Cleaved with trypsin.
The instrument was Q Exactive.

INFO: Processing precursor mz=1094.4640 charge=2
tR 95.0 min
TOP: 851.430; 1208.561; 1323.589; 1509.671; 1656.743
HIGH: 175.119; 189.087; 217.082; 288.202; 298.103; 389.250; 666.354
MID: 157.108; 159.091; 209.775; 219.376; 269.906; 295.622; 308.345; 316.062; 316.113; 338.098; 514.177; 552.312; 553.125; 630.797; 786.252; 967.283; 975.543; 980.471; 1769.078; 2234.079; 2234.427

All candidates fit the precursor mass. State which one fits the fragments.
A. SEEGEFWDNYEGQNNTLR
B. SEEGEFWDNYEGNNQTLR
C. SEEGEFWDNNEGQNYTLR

SEEGEFWDNNEGQNYTLR, labeled C. Count the b and y ions that match: 8 for A, 8 for B and 12 for C.

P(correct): 99%
Interpreted peaks: 175.119 (y1), 288.202 (y2), 389.250 (y3), 552.312 (y4), 666.354 (y5), 851.430 (y7), 980.471 (y8), 1208.561 (y10), 1323.589 (y11), 1509.671 (y12), 1656.743 (y13), 217.082 (b2), 157.108 (y1-H2O), 514.177 (b5-H2O), 189.087 (a2), 298.103 (EEG-H2O internal), 316.113 (EEG internal), 159.091 (W immonium)